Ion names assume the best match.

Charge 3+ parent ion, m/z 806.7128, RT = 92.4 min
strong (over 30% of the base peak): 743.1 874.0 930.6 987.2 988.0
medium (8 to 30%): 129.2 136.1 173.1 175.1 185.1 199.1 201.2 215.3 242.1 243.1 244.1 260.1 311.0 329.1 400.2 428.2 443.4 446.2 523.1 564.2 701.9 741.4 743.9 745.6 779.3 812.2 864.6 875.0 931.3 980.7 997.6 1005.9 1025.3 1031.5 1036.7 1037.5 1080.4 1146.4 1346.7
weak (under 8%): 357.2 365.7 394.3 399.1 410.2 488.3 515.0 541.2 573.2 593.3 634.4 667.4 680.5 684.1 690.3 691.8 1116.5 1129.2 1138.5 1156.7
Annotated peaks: 175.1 (y1 +R); 593.3 (y5); 997.6 (y9); 743.1 (y13++); 874.0 (y15++ +FD); 930.6 (y16++ +L); 1036.7 (y18++ +VL); 1080.4 (y19++ +S); 173.1 (b2 +DG); 260.1 (b3 +S); 410.2 (b8++); 357.2 (y3-H2O); 242.1 (b3-H2O); 329.1 (b4-H2O); 541.2 (b6-H2O); 428.2 (b5-H2O or y4-H2O); 446.2 (y4 or b5); 987.2 (y17++ or b18++)
Plausible peptides: {"DGSSVLLFDTRDDGEAFFAAER": "high"}
Chemical formula: C105H156N28O38
Calculated mass: 2417.1135 Da
Mass error: +1.3 ppm
Backbone bonds with an ion: 10 of 21
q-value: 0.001
Source protein: ubiquitin carboxyl-terminal hydrolase 40 isoform X1 (usp40.L, A0A1L8EWK0)
Location: 713-734
Measured neutral mass: 2417.117 Da
Residues the ladder does not order: D1-G2, V5-L6, T10-D13, G14-F17, F18-E21

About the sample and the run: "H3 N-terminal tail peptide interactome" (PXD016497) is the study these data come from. This sample is of Xenopus laevis origin. Sample details: material: egg extract; extract: biotinylated H3.3 N-terminal tail peptide pull-down, streptavidin beads. Digestion protease: trypsin. Note that the data were acquired on Orbitrap Fusion with HCD fragmentation. The fragment scans are low resolution (about ±0.5 m/z).